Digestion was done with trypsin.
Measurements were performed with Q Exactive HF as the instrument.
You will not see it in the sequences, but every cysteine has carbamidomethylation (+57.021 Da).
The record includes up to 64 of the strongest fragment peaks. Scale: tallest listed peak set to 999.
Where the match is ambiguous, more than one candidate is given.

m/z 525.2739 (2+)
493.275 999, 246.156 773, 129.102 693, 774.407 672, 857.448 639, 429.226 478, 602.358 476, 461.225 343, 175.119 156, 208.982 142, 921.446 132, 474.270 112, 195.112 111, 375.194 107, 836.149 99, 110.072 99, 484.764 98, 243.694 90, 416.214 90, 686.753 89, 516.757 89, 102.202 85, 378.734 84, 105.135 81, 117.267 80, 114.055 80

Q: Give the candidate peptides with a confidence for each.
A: {"KM(+15.99)GDKVEAR": "firm"}

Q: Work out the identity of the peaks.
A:
ion	m/z
y1	175.12
y2	246.16
y3	375.19
y4	474.27
y5	602.36
y7	774.41
y8	921.45
y8 2+	461.23
y8-CH4SO	857.45
y8-CH4SO 2+	429.23
prec-CH4SO 2+	493.28
prec-NH3 2+	516.76

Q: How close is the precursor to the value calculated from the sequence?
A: Against the calculated m/z of 525.2740, the error is -0.3 ppm.

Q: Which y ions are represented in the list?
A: y1, y2, y3, y4, y5, y7 and y8.

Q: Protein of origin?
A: Pyruvate carboxylase, mitochondrial (PC, P11498), residues 148 to 156.